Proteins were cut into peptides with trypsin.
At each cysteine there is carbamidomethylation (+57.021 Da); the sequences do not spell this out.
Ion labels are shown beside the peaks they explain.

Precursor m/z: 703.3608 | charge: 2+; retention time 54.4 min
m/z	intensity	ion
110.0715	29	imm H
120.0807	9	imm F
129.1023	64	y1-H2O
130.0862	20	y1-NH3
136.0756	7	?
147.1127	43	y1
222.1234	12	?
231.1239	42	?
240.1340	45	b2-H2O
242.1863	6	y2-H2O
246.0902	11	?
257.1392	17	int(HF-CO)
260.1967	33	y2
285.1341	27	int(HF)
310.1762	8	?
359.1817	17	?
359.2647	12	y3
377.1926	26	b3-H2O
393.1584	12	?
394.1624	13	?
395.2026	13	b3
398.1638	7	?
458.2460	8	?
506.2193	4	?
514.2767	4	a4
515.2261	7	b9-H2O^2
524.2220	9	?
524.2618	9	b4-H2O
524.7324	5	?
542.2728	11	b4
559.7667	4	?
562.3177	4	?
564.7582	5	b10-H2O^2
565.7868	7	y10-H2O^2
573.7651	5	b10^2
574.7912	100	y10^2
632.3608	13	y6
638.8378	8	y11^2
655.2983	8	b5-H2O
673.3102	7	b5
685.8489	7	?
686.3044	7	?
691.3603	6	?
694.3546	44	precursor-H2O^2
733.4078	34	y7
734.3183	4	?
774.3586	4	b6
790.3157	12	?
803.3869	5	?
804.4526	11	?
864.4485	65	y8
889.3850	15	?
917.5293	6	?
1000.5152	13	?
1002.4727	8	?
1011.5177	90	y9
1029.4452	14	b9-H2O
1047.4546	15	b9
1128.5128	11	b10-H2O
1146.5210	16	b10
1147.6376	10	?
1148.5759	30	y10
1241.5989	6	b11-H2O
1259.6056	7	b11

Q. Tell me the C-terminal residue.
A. K = lysine.

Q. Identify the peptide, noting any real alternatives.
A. EKHFMTGSEVLK
Estimated probability: 99%

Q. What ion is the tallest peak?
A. m/z 574.7912 is assigned as y10^2, that is, the last 10 residues (HFMTGSEVLK), charge 2+.

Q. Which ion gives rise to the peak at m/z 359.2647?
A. Peak at m/z 359.2647, assigned y3: the last 3 residues (VLK), charge 1+.